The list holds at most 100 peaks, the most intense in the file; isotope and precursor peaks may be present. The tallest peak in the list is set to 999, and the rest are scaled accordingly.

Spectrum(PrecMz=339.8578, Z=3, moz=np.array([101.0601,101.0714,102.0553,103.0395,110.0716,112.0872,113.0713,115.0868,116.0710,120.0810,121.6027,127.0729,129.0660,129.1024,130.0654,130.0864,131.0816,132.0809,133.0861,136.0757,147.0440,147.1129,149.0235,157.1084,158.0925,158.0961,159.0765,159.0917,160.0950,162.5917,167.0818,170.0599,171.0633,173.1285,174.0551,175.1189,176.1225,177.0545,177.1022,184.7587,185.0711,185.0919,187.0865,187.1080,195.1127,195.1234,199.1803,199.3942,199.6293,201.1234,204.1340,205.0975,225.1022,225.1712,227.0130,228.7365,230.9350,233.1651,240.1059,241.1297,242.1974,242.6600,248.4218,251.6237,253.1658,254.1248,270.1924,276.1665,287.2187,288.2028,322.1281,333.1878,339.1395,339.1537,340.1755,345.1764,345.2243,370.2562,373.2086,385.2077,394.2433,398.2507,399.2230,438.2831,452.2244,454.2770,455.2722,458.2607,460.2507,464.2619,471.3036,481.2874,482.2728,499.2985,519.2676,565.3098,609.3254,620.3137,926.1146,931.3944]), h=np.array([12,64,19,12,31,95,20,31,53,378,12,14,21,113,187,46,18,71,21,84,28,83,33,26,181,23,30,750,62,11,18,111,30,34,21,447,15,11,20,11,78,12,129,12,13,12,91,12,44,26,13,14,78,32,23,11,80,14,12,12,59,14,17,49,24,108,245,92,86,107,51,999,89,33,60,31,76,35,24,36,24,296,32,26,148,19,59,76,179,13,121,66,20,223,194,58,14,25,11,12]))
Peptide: RLQTWGTR
Match probability: 99%
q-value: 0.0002; From protein: Aldehyde dehydrogenase family 16 member A1 (Aldh16a1, Q571I9); Protein's organism: Mus musculus; Order not fixed by the main ion series: R1-L2
Explained peaks:
y3	333.1878
imm. W	159.0917
y1	175.1189
b3	398.2507
b2	270.1924
b4	499.2985
y4	519.2676
y1-NH3	158.0925
a4	471.3036
imm. R-NH3	112.0872
y2	276.1665
b4-H2O	481.2874
imm. Q	101.0714
imm. W 13C	160.0950
a2	242.1974
y4-NH3++	251.6237
b3++	199.6293
a3	370.2562
internal-GT	159.0765
y1-H2O	157.1084
y5	620.3137
b2-NH3	253.1658
b4-NH3	482.2728
internal-GT-CO	131.0816
y1 13C	176.1225

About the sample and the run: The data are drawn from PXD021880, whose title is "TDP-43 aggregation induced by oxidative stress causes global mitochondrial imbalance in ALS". The biological source of the sample is Mus musculus. Digestion was done with trypsin. Measurements were performed with Q Exactive HF as the instrument. The software merged each recognised isotope cluster into one peak at charge 1.